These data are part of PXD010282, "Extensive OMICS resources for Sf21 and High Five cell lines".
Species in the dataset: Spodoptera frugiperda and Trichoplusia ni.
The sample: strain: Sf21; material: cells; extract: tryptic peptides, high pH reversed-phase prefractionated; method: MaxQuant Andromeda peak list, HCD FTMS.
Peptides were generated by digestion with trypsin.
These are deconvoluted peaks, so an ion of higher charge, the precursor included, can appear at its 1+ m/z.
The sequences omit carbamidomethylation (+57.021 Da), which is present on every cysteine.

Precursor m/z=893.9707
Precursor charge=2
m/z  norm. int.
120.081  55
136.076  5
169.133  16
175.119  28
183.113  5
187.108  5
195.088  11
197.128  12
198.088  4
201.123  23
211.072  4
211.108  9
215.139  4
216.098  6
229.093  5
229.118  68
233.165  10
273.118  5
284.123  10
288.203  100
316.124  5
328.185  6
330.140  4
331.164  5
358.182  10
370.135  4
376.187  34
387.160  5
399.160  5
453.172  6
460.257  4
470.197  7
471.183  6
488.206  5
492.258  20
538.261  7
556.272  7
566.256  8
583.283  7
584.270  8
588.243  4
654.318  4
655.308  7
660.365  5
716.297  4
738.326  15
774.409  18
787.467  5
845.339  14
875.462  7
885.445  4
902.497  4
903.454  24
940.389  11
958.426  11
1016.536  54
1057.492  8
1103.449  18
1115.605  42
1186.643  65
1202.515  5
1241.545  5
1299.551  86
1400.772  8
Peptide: ASGGNTLAVLENSLGDIR, 99%
Elemental formula: C74H127N23O28
Backbone bonds with an ion: 12 of 17
Neutral mass: 1785.927 Da
Residues the ladder does not order: A1-G3, S13-D16
Ion assignments: [(288.203, "y2"), (229.118, "internal-DI"), (1186.643, "y11"), (1016.536, "y9"), (1115.605, "y10"), (175.119, "y1"), (903.454, "y8"), (201.123, "internal-SL"), (774.409, "y7"), (197.128, "internal-TL-H2O"), (584.270, "b7-NH3"), (1400.772, "y13"), (583.283, "b7-H2O"), (655.308, "b8-NH3"), (470.197, "b6-H2O"), (471.183, "b6-NH3"), (216.098, "b3"), (660.365, "y6"), (229.093, "internal-GGN"), (316.124, "internal-SGGN"), (273.118, "b4"), (488.206, "b6"), (387.160, "b5"), (183.113, "internal-SL-H2O"), (215.139, "internal-TL"), (198.088, "b3-H2O"), (330.140, "internal-GGNT"), (370.135, "b5-NH3"), (654.318, "b8-H2O")]